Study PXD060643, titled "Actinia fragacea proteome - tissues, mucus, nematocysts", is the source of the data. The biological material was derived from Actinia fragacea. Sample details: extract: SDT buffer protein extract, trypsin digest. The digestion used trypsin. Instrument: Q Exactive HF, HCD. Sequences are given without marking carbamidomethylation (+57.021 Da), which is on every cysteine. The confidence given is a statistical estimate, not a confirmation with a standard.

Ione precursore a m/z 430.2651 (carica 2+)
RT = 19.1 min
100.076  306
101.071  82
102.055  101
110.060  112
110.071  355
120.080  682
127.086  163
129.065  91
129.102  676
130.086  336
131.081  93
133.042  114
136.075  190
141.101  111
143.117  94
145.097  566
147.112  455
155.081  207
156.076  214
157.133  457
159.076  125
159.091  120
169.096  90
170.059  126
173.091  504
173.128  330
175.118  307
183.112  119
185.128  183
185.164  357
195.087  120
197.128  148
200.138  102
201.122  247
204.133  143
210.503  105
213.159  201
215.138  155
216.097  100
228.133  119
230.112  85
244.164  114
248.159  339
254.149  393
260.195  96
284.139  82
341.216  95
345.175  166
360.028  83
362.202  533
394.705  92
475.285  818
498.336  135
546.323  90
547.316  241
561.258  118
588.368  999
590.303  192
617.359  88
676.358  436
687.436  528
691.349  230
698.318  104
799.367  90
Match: ALSIINTK 0.80; or SLALLQSK 0.15
Another sequence also explains some of the peaks.
Peak identities for the leading candidate:
147.112,y_1
248.159,y_2
362.202,y_3
475.285,y_4
588.368,y_5
185.128,b_2
129.102,y_1-H2O
130.086,y_1-NH3
345.175,y_3-NH3
254.149,b_3-H2O
157.133,a_2
244.164,a_3
341.216,internal-IIN